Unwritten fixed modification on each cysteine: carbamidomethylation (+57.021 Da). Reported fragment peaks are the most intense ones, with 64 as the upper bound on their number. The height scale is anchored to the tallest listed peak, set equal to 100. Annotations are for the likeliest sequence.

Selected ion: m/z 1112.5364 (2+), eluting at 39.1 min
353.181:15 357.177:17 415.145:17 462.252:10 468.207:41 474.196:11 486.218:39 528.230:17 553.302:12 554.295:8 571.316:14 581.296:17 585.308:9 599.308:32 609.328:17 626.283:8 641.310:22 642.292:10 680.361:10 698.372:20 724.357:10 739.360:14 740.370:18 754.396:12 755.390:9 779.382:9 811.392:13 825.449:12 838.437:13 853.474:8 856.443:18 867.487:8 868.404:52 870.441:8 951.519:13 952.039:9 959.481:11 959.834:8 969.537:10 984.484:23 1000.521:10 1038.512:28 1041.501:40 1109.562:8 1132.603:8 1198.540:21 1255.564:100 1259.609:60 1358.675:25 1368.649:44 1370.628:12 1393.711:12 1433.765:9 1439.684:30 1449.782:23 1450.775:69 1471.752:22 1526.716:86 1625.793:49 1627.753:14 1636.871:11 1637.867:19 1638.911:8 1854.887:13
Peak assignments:
462.252,y4
609.328,y5
724.357,y6
811.392,y7
868.404,y8
1038.512,y10
1198.540,y11
1255.564,y12
1368.649,y13
1439.684,y14
1526.716,y15
1625.793,y16
486.218,b4
599.308,b5
698.372,b6
856.443,b8
969.537,b9
353.181,b3-H2O
468.207,b4-H2O
581.296,b5-H2O
680.361,b6-H2O
838.437,b8-H2O
951.519,b9-H2O
357.177,internal-LQD
First choice: ELQDIVSALGCGIGSDFDISK (0.90)
PTMs: only the fixed ones
Formula: C95H154N24O35S
Calculated mass: 2223.0729 Da
Share of listed intensity explained: 53%
Bond coverage: 13 of 20
Protein: DNA topoisomerase (ATP-hydrolyzing) (MXAN_2483, Q1D9H0)
Residues: 474-494
Observed mass: 2223.058 Da
Looks chimeric with: LLPDSDILVFAGPGVEYYTR (2+), giving b7 754.396, b8 867.487, y8 984.484, y9 1041.501, y11 1259.609, y12 1358.675, y13 1471.752

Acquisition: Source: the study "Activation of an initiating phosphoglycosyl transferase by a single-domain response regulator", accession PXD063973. Sample organism: Myxococcus xanthus DK 1622. Sample conditions: strain: DK1622 background; material: cells. For digestion, trypsin was used. These are HCD spectra acquired on Orbitrap Exploris 480.